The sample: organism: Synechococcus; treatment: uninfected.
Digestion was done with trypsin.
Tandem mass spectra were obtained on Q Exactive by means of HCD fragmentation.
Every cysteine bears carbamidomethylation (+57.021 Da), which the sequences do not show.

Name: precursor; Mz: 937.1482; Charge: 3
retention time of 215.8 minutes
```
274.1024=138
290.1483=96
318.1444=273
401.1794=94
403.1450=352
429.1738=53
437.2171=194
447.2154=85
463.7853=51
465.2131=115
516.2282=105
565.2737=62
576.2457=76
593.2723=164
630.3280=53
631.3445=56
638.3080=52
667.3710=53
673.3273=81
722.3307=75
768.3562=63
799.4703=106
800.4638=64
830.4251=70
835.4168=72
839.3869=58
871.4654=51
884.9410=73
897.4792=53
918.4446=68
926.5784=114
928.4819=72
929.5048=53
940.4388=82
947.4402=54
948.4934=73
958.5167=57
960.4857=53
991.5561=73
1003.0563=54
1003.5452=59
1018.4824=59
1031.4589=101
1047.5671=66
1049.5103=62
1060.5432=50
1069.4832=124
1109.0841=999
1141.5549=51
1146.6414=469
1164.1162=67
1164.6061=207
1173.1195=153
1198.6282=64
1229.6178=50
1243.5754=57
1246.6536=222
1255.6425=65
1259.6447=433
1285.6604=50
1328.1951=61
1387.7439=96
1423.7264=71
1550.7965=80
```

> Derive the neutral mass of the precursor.
2808.423 Da; that is (m/z − 1.00728) times 3.

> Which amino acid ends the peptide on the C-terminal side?
Arginine (R)

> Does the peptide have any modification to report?
None.

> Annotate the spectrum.
- 722.33: y6
- 835.42: y7 +I
- 948.49: y8 +L
- 1047.57: y9 +V
- 630.33: y11(2+) +PD
- 1387.74: y12 +K
- 1003.06: y17(2+)
- 1109.08: y19(2+) +PD
- 1173.12: y20(2+) +Q
- 1246.65: y21(2+) +F
- 1328.20: y22(2+) +Y
- 318.14: b3 +GPY
- 465.21: b4 +F
- 593.27: b5 +Q
- 918.44: b8 +PDL
- 1259.64: b11 +VEL
- 1550.80: b13 +YK
- 1164.12: y20-18(2+)
- 1164.61: y20-17(2+)
- 576.25: b5-17
- 290.15: a3
- 437.22: a4
- 565.27: a5
- 667.37: int. PDLVEL

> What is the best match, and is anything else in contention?
- GPYFQPDLVELYKPDVLITSETER (99%)

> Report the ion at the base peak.
The peak at m/z 1109.0841 is y19(2+): the last 19 residues (PDLVELYKPDVLITSETER), charge 2+.

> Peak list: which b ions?
b3, b4, b5, b8, b11 and b13.

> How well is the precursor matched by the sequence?
The error is +0.2 ppm, given a calculated m/z of 937.1480.